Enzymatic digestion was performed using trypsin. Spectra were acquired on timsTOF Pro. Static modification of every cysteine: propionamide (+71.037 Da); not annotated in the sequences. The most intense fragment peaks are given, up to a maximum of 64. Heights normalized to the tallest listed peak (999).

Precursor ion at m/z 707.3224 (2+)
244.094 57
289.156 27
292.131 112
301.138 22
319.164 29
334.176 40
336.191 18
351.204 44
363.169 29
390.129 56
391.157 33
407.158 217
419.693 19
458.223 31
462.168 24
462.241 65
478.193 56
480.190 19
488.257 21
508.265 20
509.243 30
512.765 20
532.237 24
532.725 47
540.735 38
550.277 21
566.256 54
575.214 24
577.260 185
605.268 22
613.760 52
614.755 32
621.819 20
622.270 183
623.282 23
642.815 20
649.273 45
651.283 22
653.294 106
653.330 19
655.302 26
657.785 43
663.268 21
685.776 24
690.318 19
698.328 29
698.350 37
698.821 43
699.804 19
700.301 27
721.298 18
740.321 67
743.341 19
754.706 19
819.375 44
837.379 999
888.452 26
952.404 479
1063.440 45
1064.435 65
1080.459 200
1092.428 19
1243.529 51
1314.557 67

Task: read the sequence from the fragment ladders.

Given a precursor m/z of 707.3224 and a charge of 2+, the neutral mass equals 1412.630 Da.

y ladder from the C-terminus, baseline water + proton = 19.018:
y ion 509.243: +490.225 = a stretch that the mass alone does not identify
y ion 566.256: +57.013 = G
y ion 653.294: +87.038 = S
y ion 740.321: +87.027 = S
y ion 837.379: +97.058 = P
y ion 952.404: +115.025 = D
y ion 1080.459: +128.055 = Q
y ion 1243.529: +163.070 = Y
y ion 1314.557: +71.028 = A
The last y ion falls 99.08 short of MH+, which corresponds to V

Beginning at a proton (1.007), read the b ions from the N-terminus:
b ion 334.176: +333.169 = a stretch that the mass alone does not identify
b ion 462.241: +128.065 = Q
b ion 577.260: +115.019 = D

What the steps support is VAYQDPSSG{490.225}; they leave the rest open.

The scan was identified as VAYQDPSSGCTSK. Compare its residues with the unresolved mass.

490.225 = C[Propionamide]TSK (calculated 490.221)
The peptide's calculated mass is 1412.624 Da.

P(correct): 99%
Fragment assignments:
509.243  y4
566.256  y5
653.294  y6
740.321  y7
837.379  y8
952.404  y9
1080.459  y10
540.735  y10^2
1243.529  y11
622.270  y11^2
1314.557  y12
657.785  y12^2
334.176  b3
462.241  b4
577.260  b5
819.375  y8-H2O
1063.440  y10-NH3
613.760  y11-NH3^2
649.273  y12-NH3^2
743.341  b7-H2O
244.094  internal QD
292.131  internal YQ
407.158  internal YQD
478.193  internal AYQD